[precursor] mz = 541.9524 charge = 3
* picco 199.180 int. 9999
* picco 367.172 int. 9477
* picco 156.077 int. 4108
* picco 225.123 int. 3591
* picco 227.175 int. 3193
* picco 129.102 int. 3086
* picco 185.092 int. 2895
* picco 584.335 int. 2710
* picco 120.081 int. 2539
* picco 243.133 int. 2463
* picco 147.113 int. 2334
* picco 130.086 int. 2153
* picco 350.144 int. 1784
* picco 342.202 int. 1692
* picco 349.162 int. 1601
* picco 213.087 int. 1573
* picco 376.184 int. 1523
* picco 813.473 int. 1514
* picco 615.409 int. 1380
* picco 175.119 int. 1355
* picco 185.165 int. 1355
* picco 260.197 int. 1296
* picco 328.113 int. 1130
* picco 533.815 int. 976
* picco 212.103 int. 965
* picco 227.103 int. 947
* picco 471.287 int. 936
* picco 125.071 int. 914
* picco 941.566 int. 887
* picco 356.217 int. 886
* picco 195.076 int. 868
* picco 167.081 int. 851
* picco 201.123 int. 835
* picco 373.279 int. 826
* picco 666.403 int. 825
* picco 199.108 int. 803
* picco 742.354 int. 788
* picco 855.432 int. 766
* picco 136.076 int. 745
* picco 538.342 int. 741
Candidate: DPDMVHNTVLELIK
Certainty: 99%
PTMs: none | Monoisotopic mass: 1622.8338 Da | Precursor mass error: +1.0 ppm | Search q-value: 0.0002 | From protein: 2,4-dienoyl-CoA reductase [(3E)-enoyl-CoA-producing], mitochondrial (Decr1, Q9CQ62) | Organism: Mus musculus | Neutral mass: 1622.835 Da | Stretches of unproven order: D1-P2, M4-V5, H6-V9, L10-E11
Peak annotations:
129.102,y1-18
185.092,a2
147.113,y1
130.086,y1-17
213.087,b2
615.409,y5
260.197,y2
328.113,b3
533.815,y9^2+
195.076,b2-18
373.279,y3

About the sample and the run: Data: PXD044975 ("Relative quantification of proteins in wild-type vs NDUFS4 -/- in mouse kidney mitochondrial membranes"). Species: Mus musculus. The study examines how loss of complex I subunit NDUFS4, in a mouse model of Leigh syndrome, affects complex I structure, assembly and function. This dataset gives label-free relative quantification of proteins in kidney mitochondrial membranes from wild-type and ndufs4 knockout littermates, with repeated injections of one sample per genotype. Sample conditions: material: kidney mitochondrial membranes; genotype: wild type; health: healthy; time: age 4-5 weeks. Digest: trypsin. Instrument and fragmentation method: Q Exactive HF, HCD.